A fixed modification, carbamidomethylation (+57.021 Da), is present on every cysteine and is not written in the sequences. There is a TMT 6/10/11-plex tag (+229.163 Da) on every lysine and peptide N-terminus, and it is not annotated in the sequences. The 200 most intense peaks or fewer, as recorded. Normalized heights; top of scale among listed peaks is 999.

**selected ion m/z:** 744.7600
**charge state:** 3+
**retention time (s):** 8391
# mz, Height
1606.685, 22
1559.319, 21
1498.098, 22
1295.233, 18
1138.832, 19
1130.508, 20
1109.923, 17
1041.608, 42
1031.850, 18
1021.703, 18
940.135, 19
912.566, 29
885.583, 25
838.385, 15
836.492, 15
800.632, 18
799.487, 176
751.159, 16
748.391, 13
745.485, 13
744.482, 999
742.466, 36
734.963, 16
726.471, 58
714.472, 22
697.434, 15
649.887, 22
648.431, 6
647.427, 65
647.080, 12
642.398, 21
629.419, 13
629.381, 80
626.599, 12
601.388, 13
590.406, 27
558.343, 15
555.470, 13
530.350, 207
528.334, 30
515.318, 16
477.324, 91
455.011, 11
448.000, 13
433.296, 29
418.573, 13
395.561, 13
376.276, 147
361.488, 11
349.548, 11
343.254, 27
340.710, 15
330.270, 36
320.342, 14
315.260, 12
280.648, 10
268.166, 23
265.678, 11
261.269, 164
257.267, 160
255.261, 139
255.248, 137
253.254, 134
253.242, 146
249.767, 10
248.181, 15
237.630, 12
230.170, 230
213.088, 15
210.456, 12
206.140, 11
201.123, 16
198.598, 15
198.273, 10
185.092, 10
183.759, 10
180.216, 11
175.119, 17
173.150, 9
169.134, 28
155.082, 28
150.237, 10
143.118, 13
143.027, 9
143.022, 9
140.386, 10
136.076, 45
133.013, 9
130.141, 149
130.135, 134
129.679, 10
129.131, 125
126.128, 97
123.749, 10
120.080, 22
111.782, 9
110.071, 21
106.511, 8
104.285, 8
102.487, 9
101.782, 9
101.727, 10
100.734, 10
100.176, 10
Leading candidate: LANTLGIETNSYPVPGK
Confidence in the match: secure
Chemical formula: C95[13C]8H168N22[15N]2O30; Monoisotopic mass: 2231.2567 Da; Error: +0.6 ppm; Explained intensity: 36%; Cleavages seen: 12 of 16; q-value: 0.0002
Marked peaks: 376.28 = y1, 433.30 = y2, 530.35 = y3, 265.68 = y3++, 629.42 = y4, 726.47 = y5, 343.25 = b1, 528.33 = b3, 629.38 = b4, 742.47 = b5, 799.49 = b6, 912.57 = b7, 1041.61 = b8, 315.26 = a1, 601.39 = a4, 714.47 = a5, 136.08 = Y immonium, 230.17 = whole tag, 126.13 = reporter, 129.13 = reporter, 130.14 = reporter, 130.14 = reporter

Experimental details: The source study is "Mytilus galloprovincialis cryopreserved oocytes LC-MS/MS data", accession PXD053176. The analysed material came from Mytilus galloprovincialis. Conditions of this sample: material: oocytes; multiplexed conditions: seawater control, DMSO 1.5 M, ethylene glycol 1.5 M, each cryoprotectant with flash freezing or monitored slow freezing; fraction: 6. Protease for the digest: trypsin. Run on LTQ Orbitrap Elite.